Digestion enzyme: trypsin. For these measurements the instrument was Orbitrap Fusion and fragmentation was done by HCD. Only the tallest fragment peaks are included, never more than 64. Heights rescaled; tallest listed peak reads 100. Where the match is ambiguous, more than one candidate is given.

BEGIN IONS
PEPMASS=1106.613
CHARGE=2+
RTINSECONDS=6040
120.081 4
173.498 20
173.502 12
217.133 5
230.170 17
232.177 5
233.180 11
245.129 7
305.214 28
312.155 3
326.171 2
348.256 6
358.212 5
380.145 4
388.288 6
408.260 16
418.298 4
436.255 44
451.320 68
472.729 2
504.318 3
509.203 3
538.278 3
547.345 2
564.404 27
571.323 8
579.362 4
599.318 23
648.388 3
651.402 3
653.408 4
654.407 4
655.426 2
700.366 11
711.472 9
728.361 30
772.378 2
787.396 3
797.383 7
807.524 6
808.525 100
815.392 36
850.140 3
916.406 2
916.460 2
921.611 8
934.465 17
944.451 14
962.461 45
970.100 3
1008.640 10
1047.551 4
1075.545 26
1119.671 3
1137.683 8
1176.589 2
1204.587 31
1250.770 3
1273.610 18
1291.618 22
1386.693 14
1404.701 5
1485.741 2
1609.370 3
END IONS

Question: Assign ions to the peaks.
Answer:
mz,ion
451.32,y1
564.40,y2
711.47,y3
808.53,y4
921.61,y5
1008.64,y6
1137.68,y7
1250.77,y8
436.26,b1
599.32,b2
728.36,b3
815.39,b4
962.46,b5
1075.55,b6
1204.59,b7
1291.62,b8
1404.70,b9
1119.67,y7-H2O
797.38,b4-H2O
944.45,b5-H2O
1273.61,b8-H2O
1386.69,b9-H2O
408.26,a1
571.32,a2
700.37,a3
787.40,a4
934.47,a5
1047.55,a6
1176.59,a7
217.13,internal PF-CO
245.13,internal PF
358.21,internal LPF
380.15,internal YES
120.08,immonium F
305.21,whole tag

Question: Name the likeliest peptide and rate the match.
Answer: (+304.21)-MYESFIESLPFLK(+304.21) (confidence 99%)

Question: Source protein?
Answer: cAMP-dependent protein kinase type II-beta regulatory subunit (Prkar2b, P12369), residues 264 to 276.

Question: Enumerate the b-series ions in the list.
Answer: b1, b2, b3, b4, b5, b6, b7, b8 and b9.